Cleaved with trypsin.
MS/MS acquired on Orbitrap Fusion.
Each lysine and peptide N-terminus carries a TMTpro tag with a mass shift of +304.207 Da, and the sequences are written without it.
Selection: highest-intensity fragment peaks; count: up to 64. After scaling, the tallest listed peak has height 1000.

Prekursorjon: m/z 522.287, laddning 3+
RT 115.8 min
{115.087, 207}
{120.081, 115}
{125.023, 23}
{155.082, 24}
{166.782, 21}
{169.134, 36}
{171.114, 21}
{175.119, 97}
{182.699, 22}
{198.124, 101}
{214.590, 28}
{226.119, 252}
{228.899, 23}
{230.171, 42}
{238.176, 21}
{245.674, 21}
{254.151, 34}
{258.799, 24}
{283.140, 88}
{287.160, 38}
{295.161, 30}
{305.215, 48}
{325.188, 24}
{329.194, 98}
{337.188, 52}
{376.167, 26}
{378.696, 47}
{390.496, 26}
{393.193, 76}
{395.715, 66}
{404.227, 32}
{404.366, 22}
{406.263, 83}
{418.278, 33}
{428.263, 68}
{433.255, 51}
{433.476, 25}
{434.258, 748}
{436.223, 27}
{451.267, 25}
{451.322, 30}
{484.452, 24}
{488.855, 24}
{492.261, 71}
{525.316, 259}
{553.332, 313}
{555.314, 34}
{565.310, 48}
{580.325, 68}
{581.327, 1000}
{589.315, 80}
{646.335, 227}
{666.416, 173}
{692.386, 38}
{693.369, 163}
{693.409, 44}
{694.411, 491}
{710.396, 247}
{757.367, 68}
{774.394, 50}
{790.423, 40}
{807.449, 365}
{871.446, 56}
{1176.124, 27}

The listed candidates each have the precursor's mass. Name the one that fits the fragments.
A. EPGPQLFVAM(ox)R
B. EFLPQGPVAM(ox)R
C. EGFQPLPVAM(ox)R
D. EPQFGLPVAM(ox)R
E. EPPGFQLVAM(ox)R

It is B, EFLPQGPVAM(ox)R. b and y ions matched: 4 for A, 12 for B, 6 for C, 6 for D and 4 for E.

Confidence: secure
Peak annotations:
F immonium 120.08
int GP 155.08
int VA 171.11
y1 175.12
int PQ-CO 198.12
int PQ 226.12
int GPV 254.15
int PQG 283.14
y5^2 295.16
whole tag 305.22
int GPVA 325.19
y3-CH4SO 329.19
y3-NH3 376.17
y3 393.19
y8-CH4SO^2 404.23
a1 406.26
y4-CH4SO 428.26
b1 434.26
y8^2 436.22
y4 492.26
y5-CH4SO 525.32
a2 553.33
b2 581.33
y5 589.32
y6 646.34
a3 666.42
b3 694.41
y7-CH4SO 710.40
y7-NH3 757.37
y7 774.39
y8-CH4SO 807.45
y8 871.45